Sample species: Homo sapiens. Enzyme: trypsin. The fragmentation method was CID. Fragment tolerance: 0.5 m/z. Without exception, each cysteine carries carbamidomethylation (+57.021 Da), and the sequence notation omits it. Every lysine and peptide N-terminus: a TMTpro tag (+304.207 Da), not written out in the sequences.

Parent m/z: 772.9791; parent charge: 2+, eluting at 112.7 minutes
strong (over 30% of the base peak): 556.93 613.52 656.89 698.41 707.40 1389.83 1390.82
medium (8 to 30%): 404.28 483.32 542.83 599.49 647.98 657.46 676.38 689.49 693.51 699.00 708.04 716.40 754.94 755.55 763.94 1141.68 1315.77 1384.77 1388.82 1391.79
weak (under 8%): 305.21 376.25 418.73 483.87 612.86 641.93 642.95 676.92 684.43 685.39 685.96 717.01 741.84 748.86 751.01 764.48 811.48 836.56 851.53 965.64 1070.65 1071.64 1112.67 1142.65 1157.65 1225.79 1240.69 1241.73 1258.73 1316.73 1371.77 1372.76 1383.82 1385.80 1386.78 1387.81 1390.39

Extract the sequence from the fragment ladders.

Neutral precursor mass: 1543.944 Da, from m/z 772.9791 at charge 2+.

With a proton (1.007) as the starting point, the b ladder from the N-terminus reads:
b1 404.28: +403.27 = V with the terminal +304.21
b2 836.56: +432.28 = K(+304.21)
b3 965.64: +129.08 = E
b4 1112.67: +147.03 = F
b5 1225.79: +113.12 = L/I
Step from the last b ion to MH+ less water: 301.15 = tentatively D + W, order unknown

The steps fix VKEFL[301.15 Da], where a mass stands for residues that they leave open. Leu and Ile weigh the same, so both are written L.

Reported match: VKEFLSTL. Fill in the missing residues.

STL accounts for the 301.15 gap (calc. 301.164).
Its calculated mass is 1543.947 Da, and the precursor gives 1543.944.

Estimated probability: 99%
Fragment annotation: {"1141.68": "y7", "404.28": "b1", "836.56": "b2", "965.64": "b3", "1112.67": "b4", "556.93": "b4²⁺", "1225.79": "b5", "613.52": "b5²⁺", "656.89": "b6²⁺", "707.40": "b7²⁺", "376.25": "a1", "763.94": "precursor-H2O²⁺", "1142.65": "y7+i"}